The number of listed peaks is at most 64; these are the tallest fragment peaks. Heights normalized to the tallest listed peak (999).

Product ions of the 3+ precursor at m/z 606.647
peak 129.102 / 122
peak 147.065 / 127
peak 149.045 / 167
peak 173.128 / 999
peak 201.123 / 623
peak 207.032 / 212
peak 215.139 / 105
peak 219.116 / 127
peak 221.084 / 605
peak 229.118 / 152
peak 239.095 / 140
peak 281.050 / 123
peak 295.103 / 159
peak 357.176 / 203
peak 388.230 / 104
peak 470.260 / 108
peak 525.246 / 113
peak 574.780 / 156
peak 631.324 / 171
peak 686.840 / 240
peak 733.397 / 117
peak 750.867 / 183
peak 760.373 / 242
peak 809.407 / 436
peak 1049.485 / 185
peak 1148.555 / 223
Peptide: TVVEQLVDDSKTDAAAR [90%]
Modifications: none | Bond coverage: 5 of 16 | Neutral mass: 1816.919 Da
Assigned peaks:
388.230	y4
1049.485	y10
525.246	y10²⁺
1148.555	y11
574.780	y11²⁺
631.324	y12²⁺
809.407	y15²⁺
201.123	b2
686.840	y13-NH3²⁺
750.867	y14-H2O²⁺
173.128	a2
229.118	internal VE
357.176	internal VEQ
470.260	internal VEQL

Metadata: Metaproteomic analysis of biological traces recovered from historical garments to identify proteins from humans, microbes and other organisms. Thirteen textile samples were analysed. Sample details: material: biological traces on historical clothing; extract: SDS-PAGE single band, trypsin digest. The proteins underwent trypsin digestion. Instrument | Orbitrap Astral.